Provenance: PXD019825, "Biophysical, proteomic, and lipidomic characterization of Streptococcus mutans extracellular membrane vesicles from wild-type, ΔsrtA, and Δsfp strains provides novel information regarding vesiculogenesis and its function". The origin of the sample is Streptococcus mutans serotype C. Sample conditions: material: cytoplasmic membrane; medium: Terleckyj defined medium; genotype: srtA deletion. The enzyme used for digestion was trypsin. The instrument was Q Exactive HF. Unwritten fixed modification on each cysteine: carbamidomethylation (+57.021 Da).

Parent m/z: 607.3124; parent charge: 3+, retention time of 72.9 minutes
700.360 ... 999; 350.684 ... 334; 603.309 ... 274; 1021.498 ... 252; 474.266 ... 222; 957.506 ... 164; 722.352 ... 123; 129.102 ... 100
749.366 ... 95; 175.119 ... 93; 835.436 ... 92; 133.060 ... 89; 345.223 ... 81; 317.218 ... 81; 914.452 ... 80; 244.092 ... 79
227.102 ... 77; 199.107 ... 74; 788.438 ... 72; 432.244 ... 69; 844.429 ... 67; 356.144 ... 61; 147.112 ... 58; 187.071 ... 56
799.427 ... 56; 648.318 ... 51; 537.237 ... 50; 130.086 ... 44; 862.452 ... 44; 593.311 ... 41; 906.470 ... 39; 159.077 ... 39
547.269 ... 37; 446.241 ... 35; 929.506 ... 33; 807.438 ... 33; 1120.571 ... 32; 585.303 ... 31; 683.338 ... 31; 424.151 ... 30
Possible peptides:
- GKIM[Oxidation]FEIADVPEEVAR	confident
Modified residues: oxidation on M4
Formula: C80H130N20O26S
Precursor error: -1.8 ppm
Intensity explained: 79%
Cleavages seen: 11 of 15
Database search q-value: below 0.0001
Identified fragments: 175.119 is y1; 345.223 is y3; 474.266 is y4; 603.309 is y5; 700.360 is y6; 350.684 is y6^2; 799.427 is y7; 914.452 is y8; 446.241 is b4; 593.311 is b5; 722.352 is b6; 835.436 is b7; 906.470 is b8; 1021.498 is b9; 1120.571 is b10; 585.303 is y5-H2O; 683.338 is y6-NH3; 957.506 is b9-CH4SO; 807.438 is a7; 159.077 is int AD-CO; 187.071 is int AD; 199.107 is int PE-CO; 227.102 is int PE; 356.144 is int PEE; 424.151 is int M[Oxidation]FE; 537.237 is int IM[Oxidation]FE